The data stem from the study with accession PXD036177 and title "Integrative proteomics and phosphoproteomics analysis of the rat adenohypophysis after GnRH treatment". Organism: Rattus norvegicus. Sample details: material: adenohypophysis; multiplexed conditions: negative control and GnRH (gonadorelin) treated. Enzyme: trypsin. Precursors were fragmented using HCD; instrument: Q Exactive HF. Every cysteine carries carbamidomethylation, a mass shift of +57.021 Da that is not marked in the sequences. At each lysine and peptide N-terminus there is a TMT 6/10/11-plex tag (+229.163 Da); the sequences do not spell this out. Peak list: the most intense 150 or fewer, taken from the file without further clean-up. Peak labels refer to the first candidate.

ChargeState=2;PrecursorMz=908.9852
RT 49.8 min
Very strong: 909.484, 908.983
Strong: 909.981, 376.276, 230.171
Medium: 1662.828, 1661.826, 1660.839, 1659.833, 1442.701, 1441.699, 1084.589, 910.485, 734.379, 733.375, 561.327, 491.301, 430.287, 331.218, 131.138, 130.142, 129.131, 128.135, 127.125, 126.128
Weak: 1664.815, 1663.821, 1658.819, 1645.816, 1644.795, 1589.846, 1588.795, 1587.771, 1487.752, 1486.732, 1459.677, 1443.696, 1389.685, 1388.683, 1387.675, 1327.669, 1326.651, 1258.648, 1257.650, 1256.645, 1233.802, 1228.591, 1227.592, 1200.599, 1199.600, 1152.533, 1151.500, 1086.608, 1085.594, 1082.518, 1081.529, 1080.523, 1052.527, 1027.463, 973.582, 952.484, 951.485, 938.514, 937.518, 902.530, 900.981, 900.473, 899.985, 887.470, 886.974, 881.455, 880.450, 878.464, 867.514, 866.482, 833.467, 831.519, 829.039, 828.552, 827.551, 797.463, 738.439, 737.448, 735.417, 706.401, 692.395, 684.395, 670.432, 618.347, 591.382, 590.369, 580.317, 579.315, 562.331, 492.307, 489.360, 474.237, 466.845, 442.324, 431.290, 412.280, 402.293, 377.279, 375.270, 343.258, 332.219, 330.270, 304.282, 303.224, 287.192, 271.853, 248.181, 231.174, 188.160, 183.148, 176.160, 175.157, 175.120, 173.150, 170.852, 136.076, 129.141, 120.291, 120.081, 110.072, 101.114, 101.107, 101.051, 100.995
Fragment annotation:
imm(F): 120.081
reporter ion: 126.128
reporter ion: 127.125
reporter ion: 128.135
reporter ion: 129.131
reporter ion: 129.141
reporter ion: 130.142
reporter ion: 131.138
whole tag: 230.171
whole tag 13C: 231.174
a1: 303.224
b1: 331.218
b1 13C: 332.219
y1: 376.276
y1 13C: 377.279
a2: 402.293
b2-H2O: 412.280
b2: 430.287
b2 13C: 431.290
y2: 491.301
y2 13C: 492.307
b3: 561.327
b3 13C: 562.331
y3: 590.369
b4: 618.347
b5: 733.375
b5 13C: 734.379
y4: 737.448
y5: 866.482
b6: 880.450
b6 13C: 881.455
prec-H2O++: 899.985
prec-NH3++: 900.473
prec-NH3++ 13C: 900.981
prec++: 908.983
prec++ 13C: 909.484
prec++ 13C2: 909.981
prec++ 13C3: 910.485
y6: 937.518
y6 13C: 938.514
b7: 951.485
b7 13C: 952.484
a8: 1052.527
b8: 1080.523
b8 13C: 1081.529
y7: 1084.589
y7 13C: 1085.594
y8: 1199.600
y8 13C: 1200.599
b9: 1227.592
b9 13C: 1228.591
y9: 1256.645
y9 13C: 1257.650
y9 13C2: 1258.648
b10: 1326.651
y10: 1387.675
y10 13C: 1388.683
y10 13C2: 1389.685
b11: 1441.699
b11 13C: 1442.701
b11 13C2: 1443.696
y11: 1486.732
Match: TVMGDFAQ(+0.98)FVDK
How sure: near certain
PTMs: deamidation on Q8
Molecular formula: C77[13C]8H131N15[15N]2O24S
Calculated mass: 1815.9483 Da
Intensity explained: 84%
Bonds covered: 11 of 11
Neutral mass: 1815.956 Da
Stretches of unproven order: none